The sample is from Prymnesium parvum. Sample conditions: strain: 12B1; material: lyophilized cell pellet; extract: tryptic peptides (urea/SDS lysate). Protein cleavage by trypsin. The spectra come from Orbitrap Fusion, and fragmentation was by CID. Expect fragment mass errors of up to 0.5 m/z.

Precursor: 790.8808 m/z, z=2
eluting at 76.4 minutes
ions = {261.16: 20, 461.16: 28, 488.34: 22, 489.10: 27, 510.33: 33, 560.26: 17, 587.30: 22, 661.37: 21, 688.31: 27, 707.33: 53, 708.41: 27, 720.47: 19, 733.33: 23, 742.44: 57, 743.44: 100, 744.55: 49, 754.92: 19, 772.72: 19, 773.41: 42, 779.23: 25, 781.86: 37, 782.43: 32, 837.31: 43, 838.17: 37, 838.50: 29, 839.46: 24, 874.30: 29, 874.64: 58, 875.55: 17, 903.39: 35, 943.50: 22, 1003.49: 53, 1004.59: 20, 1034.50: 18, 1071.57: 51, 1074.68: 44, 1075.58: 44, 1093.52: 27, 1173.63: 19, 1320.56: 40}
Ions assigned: 261.16 = y3 or b2 | 488.34 = y5 | 489.10 = b4-18 | 560.26 = b5-18 | 587.30 = y6 | 688.31 = y7 | 707.33 = b6 | 708.41 = b6 M+1 | 781.86 = precursor-18^2 | 874.64 = y9 | 875.55 = y9 M+1 | 1003.49 = y10 | 1004.59 = y10 M+1 | 1074.68 = y11 | 1093.52 = b10 | 1173.63 = y12 | 1320.56 = y13 or b12
Peptide matches:
* EMFVAEGETVQVGGK (0.99)
Formula: C68H109N17O24S
Theoretical neutral mass: 1579.7552 Da
Intensity explained: 40%
Cleavages seen: 7 of 14
Source protein: dihydrolipoyllysine-residue succinyltransferase (AB1Y20_022056, A0AB34JFR1)
Position in protein: 220-234
Protein's organism: Prymnesium parvum
Neutral mass: 1579.747 Da
Residues the ladder does not order: E1-F3, G7-E8, Q11-K15